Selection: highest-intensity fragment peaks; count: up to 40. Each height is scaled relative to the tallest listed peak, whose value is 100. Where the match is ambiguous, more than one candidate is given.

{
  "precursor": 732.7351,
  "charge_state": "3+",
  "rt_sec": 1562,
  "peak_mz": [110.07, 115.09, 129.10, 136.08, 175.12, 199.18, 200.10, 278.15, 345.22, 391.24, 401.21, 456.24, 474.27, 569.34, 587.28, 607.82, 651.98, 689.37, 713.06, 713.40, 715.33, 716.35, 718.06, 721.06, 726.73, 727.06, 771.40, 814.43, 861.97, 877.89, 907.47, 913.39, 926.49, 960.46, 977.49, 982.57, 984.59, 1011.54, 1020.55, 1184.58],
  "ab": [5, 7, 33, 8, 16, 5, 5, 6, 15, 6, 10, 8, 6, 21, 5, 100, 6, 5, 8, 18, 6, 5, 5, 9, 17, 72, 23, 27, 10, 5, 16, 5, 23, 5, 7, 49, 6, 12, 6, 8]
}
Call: LLRADGKIDWTRPAEEIGR (probable)
Mods: none; Elemental formula: C96H158N30O29; Theoretical neutral mass: 2195.1811 Da; Error: +1.1 ppm; Cleavages seen: 7 of 18; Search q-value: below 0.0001; Protein: Methionyl-tRNA formyltransferase (fmt, B2UQR9); Location: 203-221; Species: Akkermansia muciniphila; Observed mass: 2195.183 Da; Residues whose order the peaks leave open: L1-R3, A4-D5, G6-D9, W10-R12, P13-E15, I17-G18
Fragment matches: y(10)^2+ = 607.82 | prec-NH3^3+ = 727.06 | b(9) = 982.57 | y(14)^2+ = 814.43 | y(7) = 771.40 | b(16)^2+ = 926.49 | b(5) = 569.34 | b(12)^2+ = 713.40 | prec-H2O^3+ = 726.73 | y(1) = 175.12 | y(16)^2+ = 907.47 | y(3) = 345.22 | b(18)^2+ = 1011.54 | b(15)^2+ = 861.97 | y(4) = 474.27 | a(2) = 199.18

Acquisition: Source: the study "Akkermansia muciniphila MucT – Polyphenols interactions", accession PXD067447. Source organism: Akkermansia muciniphila ATCC BAA-835. Sample conditions: strain: MucT (ATCC BAA-835); material: cells; medium: basal medium; treatment: vehicle control; time: 21 h. The digesting enzyme was trypsin. Mass spectrometer Orbitrap Exploris 480, fragmentation HCD.